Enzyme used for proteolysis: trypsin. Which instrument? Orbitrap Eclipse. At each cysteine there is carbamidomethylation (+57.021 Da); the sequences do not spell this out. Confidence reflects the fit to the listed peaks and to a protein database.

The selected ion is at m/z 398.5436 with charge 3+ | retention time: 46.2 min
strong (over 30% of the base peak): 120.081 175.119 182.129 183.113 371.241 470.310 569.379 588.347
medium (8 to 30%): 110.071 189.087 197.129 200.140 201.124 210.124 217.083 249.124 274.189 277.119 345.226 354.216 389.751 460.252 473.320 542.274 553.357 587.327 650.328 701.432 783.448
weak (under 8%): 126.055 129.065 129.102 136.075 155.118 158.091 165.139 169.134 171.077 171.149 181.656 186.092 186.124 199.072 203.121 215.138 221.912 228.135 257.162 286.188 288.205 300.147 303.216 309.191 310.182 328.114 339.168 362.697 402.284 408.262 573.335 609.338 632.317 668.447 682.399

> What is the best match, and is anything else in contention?
FESEIDAVRK
Assignment confidence: 99%
Competing matches: none

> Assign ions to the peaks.
F immonium: 120.081
y5: 588.347
y6: 701.432
a2: 249.124
y4: 473.320
b2: 277.119
y1-H2O: 129.102
y3: 402.284
y2-NH3: 286.188
y2: 303.216

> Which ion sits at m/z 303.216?
m/z 303.216 is due to y2, that is, the last 2 residues (RK), charge 1+.

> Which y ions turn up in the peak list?
y2, y3, y4, y5 and y6.

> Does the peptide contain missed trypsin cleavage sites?
After R9; 1 in total.

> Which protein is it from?
Uncharacterized protein Rv2229c (Rv2229c, P9WLH3), residues 68 to 77.